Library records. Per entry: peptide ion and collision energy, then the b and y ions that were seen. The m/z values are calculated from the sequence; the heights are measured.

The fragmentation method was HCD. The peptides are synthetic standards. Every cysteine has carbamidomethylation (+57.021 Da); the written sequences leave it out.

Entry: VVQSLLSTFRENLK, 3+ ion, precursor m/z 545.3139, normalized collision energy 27
```text
147.113 30 y1
199.144 190 b2
260.197 10 y2
327.203 40 b3
454.253 10 y7++
497.769 90 y8++
554.311 130 y9++
610.854 80 y10++
654.370 460 y11++
659.383 10 y5
718.399 999 y12++
767.933 160 y13++
907.500 10 y7
994.532 50 y8
1107.616 20 y9
```

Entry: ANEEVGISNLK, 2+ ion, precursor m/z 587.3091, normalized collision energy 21
```text
147.113 50 y1
186.087 270 b2
260.197 30 y2
315.130 180 b3
365.727 10 y7++
374.240 70 y3
444.173 230 b4
461.272 390 y4
494.769 90 y9++
543.241 270 b5
551.791 80 y10++
574.356 90 y5
600.262 50 b6
631.377 999 y6
713.346 120 b7
730.446 460 y7
800.378 30 b8
859.488 280 y8
988.531 340 y9
1027.505 30 b10
```

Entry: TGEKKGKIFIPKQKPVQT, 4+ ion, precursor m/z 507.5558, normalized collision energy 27
```text
120.066 400 y1
159.076 80 b2
248.124 80 y2
365.216 160 b7++
368.225 40 b10+++
400.576 80 b11+++
421.758 160 b8++
443.275 120 b12+++
444.245 80 y4
463.277 120 y8++
485.961 80 b13+++
495.293 200 b9++
528.659 120 b14+++
544.309 40 b5
551.835 999 b10++
572.340 80 y5
580.701 40 y15+++
593.353 80 y10++
594.033 280 b16+++
600.361 160 b11++
623.716 40 y16+++
636.719 400 b17+++
642.723 200 y17+++
664.408 120 b12++
700.399 80 y6
806.501 120 y14++
1102.662 40 b10
```

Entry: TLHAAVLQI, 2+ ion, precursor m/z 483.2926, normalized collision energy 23
```text
132.102 470 y1
260.160 270 y2
353.716 230 b7++
373.245 100 y3
417.745 280 b8++
423.235 60 b4
494.272 180 b5
593.341 999 b6
706.425 989 b7
834.483 500 b8
```

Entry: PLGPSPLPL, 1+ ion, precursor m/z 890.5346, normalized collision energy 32
```text
211.144 190 b2
229.155 709 y2
268.166 180 b3
342.239 20 y3
439.292 260 y4
452.250 989 b5
526.324 40 y5
549.303 210 b6
623.376 170 y6
662.387 999 b7
680.398 250 y7
759.440 70 b8
793.482 80 y8
```

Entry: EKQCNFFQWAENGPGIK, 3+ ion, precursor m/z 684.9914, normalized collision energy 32
```text
147.113 150 y1
258.145 30 b2
260.197 40 y2
317.218 40 y3
386.203 80 b3
393.211 10 y8++
404.176 40 b6++
414.271 350 y4
471.293 450 y5
486.251 40 y9++
546.234 50 b4
585.336 420 y6
634.779 20 b9++
660.277 100 b5
670.298 30 b10++
714.378 629 y7
785.415 999 y8
807.345 170 b6
971.495 739 y9
1099.553 120 y10
1246.621 20 y11
```

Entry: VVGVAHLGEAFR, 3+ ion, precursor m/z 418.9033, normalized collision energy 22
```text
199.144 100 b2
393.224 10 y3
415.219 90 y7++
450.738 90 y8++
500.272 20 y9++
528.783 999 y10++
578.317 240 y11++
579.289 110 y5
692.373 60 y6
829.432 20 y7
900.469 10 y8
```